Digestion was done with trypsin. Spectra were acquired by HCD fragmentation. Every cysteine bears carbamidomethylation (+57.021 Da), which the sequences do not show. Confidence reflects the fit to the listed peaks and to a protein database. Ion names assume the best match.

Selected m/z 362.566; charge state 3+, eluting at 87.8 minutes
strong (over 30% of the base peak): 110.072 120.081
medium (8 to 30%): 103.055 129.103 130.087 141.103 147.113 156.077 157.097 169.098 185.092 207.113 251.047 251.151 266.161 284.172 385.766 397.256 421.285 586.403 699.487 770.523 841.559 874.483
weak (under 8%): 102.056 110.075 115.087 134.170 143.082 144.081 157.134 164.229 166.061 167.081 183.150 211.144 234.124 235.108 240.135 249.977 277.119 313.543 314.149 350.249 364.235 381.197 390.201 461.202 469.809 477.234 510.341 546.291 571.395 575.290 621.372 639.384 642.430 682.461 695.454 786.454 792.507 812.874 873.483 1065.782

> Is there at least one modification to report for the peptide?
No.

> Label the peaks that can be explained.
{"y1": 147.113, "y5": 586.403, "y6": 699.487, "y6^2": 350.249, "y7": 770.523, "y7^2": 385.766, "y8": 841.559, "y8^2": 421.285, "y9^2": 469.809, "y9^3": 313.543, "y1-H2O": 129.103, "y1-NH3": 130.087, "y6-NH3": 682.461, "internal PAA": 240.135, "imm. F": 120.081}

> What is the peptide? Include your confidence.
FPAAILRGLK (firm)
Probable co-eluting peptide: LPSFELLHK (3+), giving b2 211.144, y2 284.172, y3 397.256, y4 510.341, y5 639.384, y6 786.454, y7 873.483